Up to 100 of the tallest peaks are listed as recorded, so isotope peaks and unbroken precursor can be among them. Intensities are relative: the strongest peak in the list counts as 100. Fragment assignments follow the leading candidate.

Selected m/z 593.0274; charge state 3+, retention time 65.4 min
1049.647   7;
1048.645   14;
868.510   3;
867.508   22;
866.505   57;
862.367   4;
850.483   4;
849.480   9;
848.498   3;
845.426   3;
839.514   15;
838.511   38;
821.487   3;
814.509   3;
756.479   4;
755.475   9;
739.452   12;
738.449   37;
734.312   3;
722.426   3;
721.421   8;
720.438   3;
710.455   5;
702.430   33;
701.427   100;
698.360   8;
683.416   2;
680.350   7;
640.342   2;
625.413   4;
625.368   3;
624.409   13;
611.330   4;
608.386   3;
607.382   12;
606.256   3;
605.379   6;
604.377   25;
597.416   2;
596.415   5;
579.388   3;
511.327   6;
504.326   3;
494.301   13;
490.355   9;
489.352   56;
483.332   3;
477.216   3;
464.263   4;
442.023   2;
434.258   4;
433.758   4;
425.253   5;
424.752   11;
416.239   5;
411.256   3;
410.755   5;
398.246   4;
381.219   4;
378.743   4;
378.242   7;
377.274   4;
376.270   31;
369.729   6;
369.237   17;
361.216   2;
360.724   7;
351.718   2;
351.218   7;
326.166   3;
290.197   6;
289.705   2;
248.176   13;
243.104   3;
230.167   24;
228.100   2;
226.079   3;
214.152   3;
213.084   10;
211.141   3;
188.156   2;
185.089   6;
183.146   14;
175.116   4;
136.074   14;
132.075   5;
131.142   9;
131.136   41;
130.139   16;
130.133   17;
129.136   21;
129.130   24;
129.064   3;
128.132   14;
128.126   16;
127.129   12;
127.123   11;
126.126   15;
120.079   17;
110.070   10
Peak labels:
m/z 376.270: y1 +K(tmt)
m/z 489.352: y2 +L
m/z 604.377: y3 +D
m/z 701.427: y4 +P
m/z 351.218: y4^2+
m/z 814.509: y5 +L
m/z 398.246: b3 +QLR
m/z 511.327: b4 +L
m/z 624.409: b5 +I
m/z 738.449: b6 +N
m/z 369.729: b6^2+
m/z 866.505: b7 +Q
m/z 433.758: b7^2+
m/z 683.416: y4-H2O
m/z 625.368: y9-NH3^2+
m/z 381.219: b3-NH3
m/z 494.301: b4-NH3
m/z 607.382: b5-NH3
m/z 720.438: b6-H2O
m/z 721.421: b6-NH3
m/z 360.724: b6-H2O^2+
m/z 361.216: b6-NH3^2+
m/z 848.498: b7-H2O
m/z 849.480: b7-NH3
m/z 424.752: b7-H2O^2+
m/z 214.152: a2
m/z 483.332: a4
m/z 596.415: a5
m/z 710.455: a6
m/z 838.511: a7
m/z 183.146: internal PL-CO
m/z 185.089: internal PD-CO
m/z 211.141: internal PL
m/z 213.084: internal PD
m/z 243.104: internal NQ
m/z 326.166: internal LPD
m/z 230.167: intact tag
m/z 126.126: reporter ion
m/z 127.123: reporter ion
m/z 127.129: reporter ion
m/z 128.126: reporter ion
m/z 128.132: reporter ion
m/z 129.130: reporter ion
m/z 129.136: reporter ion
m/z 130.133: reporter ion
m/z 130.139: reporter ion
m/z 131.136: reporter ion
m/z 131.142: reporter ion
m/z 351.718: y4^2+ isotope
m/z 377.274: y1 isotope
m/z 425.253: b7-H2O^2+ isotope
m/z 434.258: b7^2+ isotope
m/z 490.355: y2 isotope
m/z 597.416: a5 isotope
m/z 605.379: y3 isotope
m/z 608.386: b5-NH3 isotope
m/z 625.413: b5 isotope
m/z 702.430: y4 isotope
m/z 722.426: b6-NH3 isotope
m/z 739.452: b6 isotope
m/z 839.514: a7 isotope
m/z 850.483: b7-NH3 isotope
m/z 867.508: b7 isotope
m/z 868.510: b7 2nd isotope
Matches:
1. QLRLINQPLPDLK(tmt) (confidence 99%)
Modifications: a TMT 6/10/11-plex tag on K13
Molecular formula: C78[13C]4H142N21[15N]O21
Calculated mass: 1776.0824 Da
Mass error: -12.4 ppm
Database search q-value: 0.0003
Source protein: Microtubule-associated protein 2 (Map2, P20357)
Species: Mus musculus
Order not shown by the fragments: Q1-R3

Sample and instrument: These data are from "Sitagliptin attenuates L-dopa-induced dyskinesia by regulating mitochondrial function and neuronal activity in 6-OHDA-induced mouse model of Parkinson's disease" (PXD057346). Derived from Mus musculus. The sample: run type: fraction series; material: striatum; mixed conditions: vehicle + L-dopa and sitagliptin + L-dopa; fraction: fraction 07. Cleaved with trypsin. Fragmentation: HCD; instrument: Orbitrap Exploris 240.